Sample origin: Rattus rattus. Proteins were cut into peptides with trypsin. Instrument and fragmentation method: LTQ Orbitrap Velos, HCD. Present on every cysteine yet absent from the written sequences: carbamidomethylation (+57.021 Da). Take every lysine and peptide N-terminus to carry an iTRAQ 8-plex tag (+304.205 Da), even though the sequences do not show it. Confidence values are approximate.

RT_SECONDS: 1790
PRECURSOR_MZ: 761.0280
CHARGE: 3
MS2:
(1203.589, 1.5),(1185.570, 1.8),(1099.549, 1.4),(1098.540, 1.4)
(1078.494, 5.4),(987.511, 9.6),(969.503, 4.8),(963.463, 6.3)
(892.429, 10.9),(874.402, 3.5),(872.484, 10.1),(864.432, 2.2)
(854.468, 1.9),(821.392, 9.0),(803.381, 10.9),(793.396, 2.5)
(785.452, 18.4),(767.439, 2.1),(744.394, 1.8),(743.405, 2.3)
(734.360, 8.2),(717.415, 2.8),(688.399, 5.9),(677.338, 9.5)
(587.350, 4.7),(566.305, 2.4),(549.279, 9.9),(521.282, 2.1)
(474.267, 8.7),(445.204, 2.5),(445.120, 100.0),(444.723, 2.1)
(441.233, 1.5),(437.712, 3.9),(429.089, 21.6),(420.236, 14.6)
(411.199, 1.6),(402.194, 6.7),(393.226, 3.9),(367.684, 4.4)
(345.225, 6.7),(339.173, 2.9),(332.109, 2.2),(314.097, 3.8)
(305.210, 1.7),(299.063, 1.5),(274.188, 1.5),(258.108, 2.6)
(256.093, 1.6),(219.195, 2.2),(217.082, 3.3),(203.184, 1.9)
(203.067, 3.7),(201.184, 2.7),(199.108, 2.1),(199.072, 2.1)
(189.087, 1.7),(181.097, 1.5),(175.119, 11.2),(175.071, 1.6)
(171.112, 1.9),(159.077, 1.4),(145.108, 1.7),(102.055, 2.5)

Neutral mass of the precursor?
Neutral mass: 2280.062 Da; formula: (m/z − 1.00728) × 3.

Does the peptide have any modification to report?
No, there is none to report.

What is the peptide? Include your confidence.
DEQGSAADSEDSPTIEAVR
ID confidence: 99%

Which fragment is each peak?
102.055: Imm-E
159.077: int. SA
171.112: int. AV
175.071: int. DS-28
175.119: y1
181.097: int. PT-18
189.087: int. SE-28
199.072: int. SE-18
199.108: int. PT
203.067: int. DS
217.082: int. SE
258.108: int. EQ
274.188: y2
305.210: whole tag
314.097: int. DSE-18
332.109: int. DSE
345.225: y3
393.226: y7^2
420.236: b1
441.233: int. PTIE
474.267: y4
521.282: a2
549.279: b2
587.350: y5
677.338: b3
688.399: y6
734.360: b4
767.439: y7-18
785.452: y7
793.396: a5
803.381: b5-18
821.392: b5
854.468: y8-18
864.432: a6
872.484: y8
892.429: b6
963.463: b7
969.503: y9-18
987.511: y9
1078.494: b8
1098.540: y10-18
1099.549: y10-18+i
1185.570: y11-18
1203.589: y11

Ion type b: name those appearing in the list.
b1, b2, b3, b4, b5, b6, b7 and b8.

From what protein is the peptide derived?
Delta-aminolevulinic acid dehydratase (Alad, P06214, Rattus norvegicus), residues 88 to 106.

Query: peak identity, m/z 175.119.
What appears at m/z 175.119 is y1, namely the last residue (R), charge 1+.

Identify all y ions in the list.
y1, y2, y3, y4, y5, y6, y7, y8, y9 and y11.